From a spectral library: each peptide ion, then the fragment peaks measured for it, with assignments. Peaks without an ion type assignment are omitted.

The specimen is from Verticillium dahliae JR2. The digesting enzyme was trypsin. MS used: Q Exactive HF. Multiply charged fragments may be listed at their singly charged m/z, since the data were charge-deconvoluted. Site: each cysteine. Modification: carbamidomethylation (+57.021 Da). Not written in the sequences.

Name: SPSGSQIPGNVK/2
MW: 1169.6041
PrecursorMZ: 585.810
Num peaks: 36
84.081 39 K-NH3 immonium
129.102 97 y1-H2O
130.087 39 y1-NH3
147.113 75 y1
157.097 360 a2
185.092 260 b2
216.098 22 SQ internal
224.102 24 PSG-H2O internal
242.114 21 PSG internal
246.181 40 y2
254.114 62 b3-H2O
269.125 82 PGN internal
272.123 70 b3
311.134 48 b4-H2O
329.144 39 b4
360.150 35 SGSQ internal
368.193 116 PGNV internal
398.164 15 b5-H2O
417.246 53 y4
497.273 50 y5-NH3
514.299 999 y5
526.228 61 b6-H2O
542.296 121 y11++
544.235 62 b6
570.288 44 PSGSQI internal
576.803 18 precursor-H2O++
627.384 113 y6
629.323 22 a7
639.305 61 b7-H2O
657.322 87 b7
738.413 37 y7-NH3
755.442 42 y7
842.468 73 y8
899.491 177 y9
968.517 22 y10-H2O
986.528 268 y10
Posterior probability: 0.99

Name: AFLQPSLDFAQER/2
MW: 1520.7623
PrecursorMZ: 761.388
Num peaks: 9
120.081 67 F immonium
191.118 160 a2
219.113 319 b2
242.150 86 LQ internal
332.196 118 b3
650.325 116 y5
765.348 31 y6
965.469 69 y8
1062.523 999 y9
Posterior probability: 0.99

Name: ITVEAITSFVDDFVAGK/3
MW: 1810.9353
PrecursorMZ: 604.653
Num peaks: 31
129.103 93 y1-H2O
173.129 93 TV-CO internal
187.144 146 a2
197.129 83 b2-H2O
201.087 80 EA internal
201.122 135 TV internal
204.135 234 y2
207.113 167 SF-CO internal
215.140 168 b2
229.118 137 VE internal
235.109 86 SF internal
275.172 524 y3
296.198 81 b3-H2O
300.156 193 VEA internal
330.129 85 VDD internal
330.167 79 TVE internal
362.172 43 FVD internal
374.241 191 y4
378.131 224 DDF internal
401.206 187 TVEA internal
477.196 245 FVDD internal
496.277 263 b5-H2O
514.288 267 b5
521.312 191 y5
627.369 96 b6
636.336 223 y6
710.405 44 b7-H2O
751.362 999 y7
850.432 673 y8
997.497 152 y9
1084.524 129 y10
Posterior probability: 0.99

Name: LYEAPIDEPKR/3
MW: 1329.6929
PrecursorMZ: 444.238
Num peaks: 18
102.055 21 E immonium
136.076 676 Y immonium
175.119 148 y1
183.149 230 PI-CO internal
211.145 39 PI internal
226.154 29 PK internal
249.160 419 a2
265.119 120 YE-CO internal
277.155 80 b2
293.114 149 YE internal
326.172 101 PID internal
364.151 26 YEA internal
400.265 138 y3
529.311 216 y4
644.336 476 y5
757.418 164 y6
854.473 999 y7
925.510 238 y8
Posterior probability: 0.99

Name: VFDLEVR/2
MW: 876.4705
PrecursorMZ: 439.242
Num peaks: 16
72.081 851 V immonium
86.097 114 L/I immonium
120.081 844 F immonium
158.092 42 y1-NH3
175.118 144 y1
219.149 716 a2
247.143 59 b2
257.159 35 y2-NH3
263.102 43 FD internal
274.188 422 y2
358.160 28 DLE internal
362.168 39 b3
403.231 63 y3
516.315 438 y4
631.343 999 y5
778.411 353 y6
Posterior probability: 0.99